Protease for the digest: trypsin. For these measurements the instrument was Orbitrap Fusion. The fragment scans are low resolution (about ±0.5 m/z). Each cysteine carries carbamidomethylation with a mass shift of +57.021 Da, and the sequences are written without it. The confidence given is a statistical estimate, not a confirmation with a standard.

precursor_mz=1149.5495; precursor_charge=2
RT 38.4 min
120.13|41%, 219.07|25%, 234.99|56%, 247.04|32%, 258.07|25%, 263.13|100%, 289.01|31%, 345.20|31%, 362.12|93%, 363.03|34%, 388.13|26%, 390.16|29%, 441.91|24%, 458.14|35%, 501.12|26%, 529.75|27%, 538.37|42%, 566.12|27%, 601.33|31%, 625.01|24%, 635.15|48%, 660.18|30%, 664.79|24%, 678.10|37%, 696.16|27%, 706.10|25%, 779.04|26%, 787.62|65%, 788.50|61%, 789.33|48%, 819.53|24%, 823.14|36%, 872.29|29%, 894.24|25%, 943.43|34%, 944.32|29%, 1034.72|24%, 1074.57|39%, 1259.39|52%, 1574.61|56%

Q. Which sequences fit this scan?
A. DFVFGSAPAFGQMATFSFTAAK, probability 99%

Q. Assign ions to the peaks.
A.
289.01 → y3
390.16 → y4
872.29 → y8
943.43 → y9
1074.57 → y10
1259.39 → y12
1574.61 → y15
823.14 → y16 2+
263.13 → b2
362.12 → b3
566.12 → b5
779.04 → y15-H2O 2+
635.15 → b6-H2O
706.10 → b7-H2O
234.99 → a2
696.16 → a7
120.13 → immonium F

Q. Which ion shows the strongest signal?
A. m/z 263.13: b2, the first 2 residues (DF), charge 1+.

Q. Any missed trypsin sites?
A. Zero.